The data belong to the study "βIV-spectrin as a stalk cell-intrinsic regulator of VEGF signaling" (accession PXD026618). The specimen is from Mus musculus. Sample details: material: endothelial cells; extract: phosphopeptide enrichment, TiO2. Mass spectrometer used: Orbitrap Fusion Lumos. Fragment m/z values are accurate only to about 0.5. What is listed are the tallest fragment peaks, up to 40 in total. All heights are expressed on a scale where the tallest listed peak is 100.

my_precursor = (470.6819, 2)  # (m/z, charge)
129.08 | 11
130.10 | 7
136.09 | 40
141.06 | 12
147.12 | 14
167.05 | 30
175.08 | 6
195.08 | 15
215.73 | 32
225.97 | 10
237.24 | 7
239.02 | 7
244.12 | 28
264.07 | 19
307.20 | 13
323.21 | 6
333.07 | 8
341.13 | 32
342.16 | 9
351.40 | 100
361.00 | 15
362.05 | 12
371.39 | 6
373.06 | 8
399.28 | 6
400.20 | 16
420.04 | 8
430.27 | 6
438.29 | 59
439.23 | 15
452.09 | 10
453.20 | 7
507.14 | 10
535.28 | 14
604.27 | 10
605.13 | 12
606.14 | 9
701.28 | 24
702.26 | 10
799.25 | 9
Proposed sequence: AS(+79.97)PS(+79.97)PPPK
Match confidence: very strong
Mods: phosphorylation on S2 and phosphorylation on S4; Theoretical neutral mass: 939.3504 Da; Precursor mass error: -1.2 ppm; Explained intensity: 47%; Backbone bonds with an ion: 6 of 7; Species: Mus musculus; Stretches of unproven order: A1-S2
Peaks accounted for: 129.08 = y1-H2O; 141.06 = b2-H3PO4; 147.12 = y1; 239.02 = b2; 244.12 = y2; 323.21 = y3-H2O; 341.13 = y3; 351.40 = y6 2+; 438.29 = y4; 439.23 = y4 iso1; 604.27 = y6-H3PO4; 605.13 = y5; 702.26 = y6